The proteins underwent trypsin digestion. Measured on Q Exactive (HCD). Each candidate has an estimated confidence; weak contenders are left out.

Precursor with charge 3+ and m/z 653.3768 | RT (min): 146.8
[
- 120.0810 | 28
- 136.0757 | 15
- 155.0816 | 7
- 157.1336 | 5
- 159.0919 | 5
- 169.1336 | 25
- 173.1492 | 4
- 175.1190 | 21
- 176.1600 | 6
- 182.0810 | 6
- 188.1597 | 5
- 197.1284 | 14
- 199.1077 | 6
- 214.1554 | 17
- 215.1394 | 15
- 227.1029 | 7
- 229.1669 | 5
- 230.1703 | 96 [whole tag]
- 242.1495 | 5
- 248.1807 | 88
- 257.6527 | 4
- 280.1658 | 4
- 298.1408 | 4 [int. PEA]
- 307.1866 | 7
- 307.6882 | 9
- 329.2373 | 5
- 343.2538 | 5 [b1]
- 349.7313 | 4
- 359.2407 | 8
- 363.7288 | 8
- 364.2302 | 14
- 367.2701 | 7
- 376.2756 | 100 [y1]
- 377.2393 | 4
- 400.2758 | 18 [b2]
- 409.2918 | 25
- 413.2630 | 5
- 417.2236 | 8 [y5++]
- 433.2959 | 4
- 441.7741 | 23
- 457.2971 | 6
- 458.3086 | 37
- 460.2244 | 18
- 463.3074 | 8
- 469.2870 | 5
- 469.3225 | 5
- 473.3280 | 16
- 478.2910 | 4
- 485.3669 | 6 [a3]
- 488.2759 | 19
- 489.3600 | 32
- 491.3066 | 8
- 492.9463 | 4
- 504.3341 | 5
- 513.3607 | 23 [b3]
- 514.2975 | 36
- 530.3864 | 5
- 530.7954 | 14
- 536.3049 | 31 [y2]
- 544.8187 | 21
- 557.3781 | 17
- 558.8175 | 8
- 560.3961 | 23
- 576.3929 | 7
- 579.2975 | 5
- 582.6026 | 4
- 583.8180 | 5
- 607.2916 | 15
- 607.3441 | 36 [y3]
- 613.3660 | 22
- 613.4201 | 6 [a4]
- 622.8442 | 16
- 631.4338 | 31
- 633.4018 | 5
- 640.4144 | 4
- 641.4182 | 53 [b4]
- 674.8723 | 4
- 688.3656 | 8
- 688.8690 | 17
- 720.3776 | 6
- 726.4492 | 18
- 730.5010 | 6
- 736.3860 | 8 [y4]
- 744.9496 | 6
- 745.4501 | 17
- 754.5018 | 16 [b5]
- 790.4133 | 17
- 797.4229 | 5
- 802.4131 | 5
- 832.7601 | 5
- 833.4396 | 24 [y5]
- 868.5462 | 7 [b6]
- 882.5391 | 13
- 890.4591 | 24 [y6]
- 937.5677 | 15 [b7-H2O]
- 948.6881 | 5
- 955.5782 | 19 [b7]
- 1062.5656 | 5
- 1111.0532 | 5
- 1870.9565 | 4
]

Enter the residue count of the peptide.
It contains 14 residues.

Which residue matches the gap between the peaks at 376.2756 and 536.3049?
A residue mass of 160.0306, that of cysteine (C) with carbamidomethylation, matches the observed gap of 160.0293.

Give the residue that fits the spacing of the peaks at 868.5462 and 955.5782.
Observed difference: 87.0320. Matching residue: serine (S). Residue mass: 87.0320.

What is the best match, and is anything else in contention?
  (+229.16)-LGLQLNSLGPEAC(+57.02)K(+229.16) | 0.99

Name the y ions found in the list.
y1, y2, y3, y4, y5 and y6.

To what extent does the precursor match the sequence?
The calculated m/z equals 653.3764; accordingly, the error equals +0.7 ppm.